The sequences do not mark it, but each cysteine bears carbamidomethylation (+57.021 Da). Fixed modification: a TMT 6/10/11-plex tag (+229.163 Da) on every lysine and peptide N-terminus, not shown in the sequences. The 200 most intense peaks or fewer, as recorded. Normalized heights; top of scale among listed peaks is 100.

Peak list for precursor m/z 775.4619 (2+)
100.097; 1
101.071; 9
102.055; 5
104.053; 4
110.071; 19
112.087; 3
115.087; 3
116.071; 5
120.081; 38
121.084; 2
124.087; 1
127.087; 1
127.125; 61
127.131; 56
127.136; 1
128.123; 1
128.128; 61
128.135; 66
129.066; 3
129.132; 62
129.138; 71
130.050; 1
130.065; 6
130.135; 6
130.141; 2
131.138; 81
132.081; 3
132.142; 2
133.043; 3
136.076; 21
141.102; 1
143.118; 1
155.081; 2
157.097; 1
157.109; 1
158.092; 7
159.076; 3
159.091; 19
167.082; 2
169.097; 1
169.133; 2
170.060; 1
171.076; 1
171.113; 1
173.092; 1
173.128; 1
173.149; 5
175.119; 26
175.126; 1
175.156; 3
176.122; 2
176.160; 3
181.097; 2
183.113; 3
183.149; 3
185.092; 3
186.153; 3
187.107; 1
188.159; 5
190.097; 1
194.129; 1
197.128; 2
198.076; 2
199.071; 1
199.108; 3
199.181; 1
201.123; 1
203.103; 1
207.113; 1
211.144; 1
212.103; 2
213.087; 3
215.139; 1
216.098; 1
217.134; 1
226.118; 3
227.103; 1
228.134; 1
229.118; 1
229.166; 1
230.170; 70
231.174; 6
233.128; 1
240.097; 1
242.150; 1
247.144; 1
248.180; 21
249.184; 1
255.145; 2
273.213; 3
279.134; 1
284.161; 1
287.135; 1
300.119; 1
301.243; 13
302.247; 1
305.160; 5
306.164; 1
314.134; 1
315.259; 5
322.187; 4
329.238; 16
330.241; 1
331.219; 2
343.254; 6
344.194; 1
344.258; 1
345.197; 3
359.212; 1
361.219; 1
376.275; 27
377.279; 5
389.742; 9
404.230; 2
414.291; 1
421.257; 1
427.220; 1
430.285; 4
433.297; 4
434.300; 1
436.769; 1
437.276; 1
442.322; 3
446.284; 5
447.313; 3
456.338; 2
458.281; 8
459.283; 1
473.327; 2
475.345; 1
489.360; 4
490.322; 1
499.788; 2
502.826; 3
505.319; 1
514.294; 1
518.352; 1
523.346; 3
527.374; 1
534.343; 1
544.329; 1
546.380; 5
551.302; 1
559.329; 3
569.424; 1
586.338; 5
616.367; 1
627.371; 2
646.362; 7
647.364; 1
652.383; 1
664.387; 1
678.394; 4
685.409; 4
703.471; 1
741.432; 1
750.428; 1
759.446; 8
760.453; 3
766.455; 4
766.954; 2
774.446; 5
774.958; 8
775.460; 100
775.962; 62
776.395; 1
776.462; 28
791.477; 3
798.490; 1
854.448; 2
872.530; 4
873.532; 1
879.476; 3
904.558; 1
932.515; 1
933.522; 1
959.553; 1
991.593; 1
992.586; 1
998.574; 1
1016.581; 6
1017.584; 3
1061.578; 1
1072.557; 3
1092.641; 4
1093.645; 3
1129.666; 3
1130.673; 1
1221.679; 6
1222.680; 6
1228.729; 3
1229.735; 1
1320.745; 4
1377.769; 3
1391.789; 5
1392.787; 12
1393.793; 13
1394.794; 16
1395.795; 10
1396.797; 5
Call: VETSILSGLVFR
Reliability: almost certain, 99%
Also possible: none
Mods: only the fixed ones
Theoretical neutral mass: 1548.9078 Da
Precursor error: +0.9 ppm
Protein: Uncharacterized LOC100710899 (si:dkey-250d21.1, A0A669CX50)
Protein positions: 2357-2368
Order not shown by the fragments: none
Peak labels: 102.06 = imm. E, 112.09 = imm. R-NH3, 120.08 = imm. F, 121.08 = imm. F iso1, 127.13 = reporter, 127.13 = reporter, 127.14 = reporter, 128.12 = reporter, 128.13 = reporter, 128.14 = reporter, 129.13 = reporter, 129.14 = reporter, 130.14 = reporter, 130.14 = reporter, 131.14 = reporter, 132.14 = reporter iso1, 157.11 = y1-H2O, 158.09 = y1-NH3, 175.12 = y1, 176.12 = y1 iso1, 230.17 = tag ion, 231.17 = tag ion iso1, 301.24 = a1, 302.25 = a1 iso1, 305.16 = y2-NH3, 306.16 = y2-NH3 iso1, 322.19 = y2, 329.24 = b1, 330.24 = b1 iso1, 404.23 = y3-NH3, 421.26 = y3, 430.29 = a2, 458.28 = b2, 459.28 = b2 iso1, 534.34 = y4, 559.33 = b3, 646.36 = b4, 647.36 = b4 iso1, 678.39 = y6, 741.43 = b5-H2O, 759.45 = b5, 760.45 = b5 iso1, 766.46 = precursor-H2O++, 766.95 = precursor-H2O++ iso1, 775.46 = precursor++, 775.96 = precursor++ iso1, 776.46 = precursor++ iso2, 791.48 = y7, 872.53 = b6, 873.53 = b6 iso1, 904.56 = y8, 959.55 = b7, 991.59 = y9, 998.57 = b8-H2O, 1016.58 = b8, 1017.58 = b8 iso1, 1092.64 = y10, 1093.65 = y10 iso1, 1129.67 = b9, 1130.67 = b9 iso1, 1221.68 = y11, 1222.68 = y11 iso1, 1228.73 = b10, 1229.74 = b10 iso1

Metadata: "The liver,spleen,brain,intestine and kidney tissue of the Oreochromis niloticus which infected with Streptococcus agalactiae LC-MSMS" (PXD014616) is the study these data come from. Taxonomy: Oreochromis niloticus niloticus. Recorded for this sample: fraction: 10. Cleavage enzyme: trypsin. Note that the data were acquired on Q Exactive with HCD fragmentation.